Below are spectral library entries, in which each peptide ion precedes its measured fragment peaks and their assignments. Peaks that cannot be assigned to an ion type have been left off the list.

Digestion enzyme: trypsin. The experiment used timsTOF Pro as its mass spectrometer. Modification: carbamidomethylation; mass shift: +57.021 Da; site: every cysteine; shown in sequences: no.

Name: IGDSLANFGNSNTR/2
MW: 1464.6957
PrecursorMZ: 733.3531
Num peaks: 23
286.138 53 b3+
355.158 152 b4-H2O+
373.168 197 b4+
458.258 111 a5+
468.240 127 b5-H2O+
477.237 146 y4+
486.255 115 b5+
582.266 89 y11-NH3++
591.279 152 y5+
631.276 67 y6-NH3+
648.302 999 y6+
654.304 88 b7-NH3+
671.334 111 b7+
676.810 56 y13++
795.370 534 y7+
818.402 75 b8+
891.391 110 y8-H2O+
909.412 779 y8+
963.427 110 y9-NH3+
980.449 945 y9+
1093.537 89 y10+
1352.610 89 y13+
1465.697 661 parent+
Estimated confidence: very strong, 99%

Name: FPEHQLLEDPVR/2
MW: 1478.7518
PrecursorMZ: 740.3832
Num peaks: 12
356.159 12 b3-H2O+
371.236 36 y3+
511.228 13 b4+
615.304 42 y5+
639.289 15 b5+
752.363 22 b6+
841.472 41 y7+
969.529 40 y8+
1106.588 58 y9+
1235.630 44 y10+
1332.683 71 y11+
1479.755 999 parent+
Estimated confidence: very strong, 99%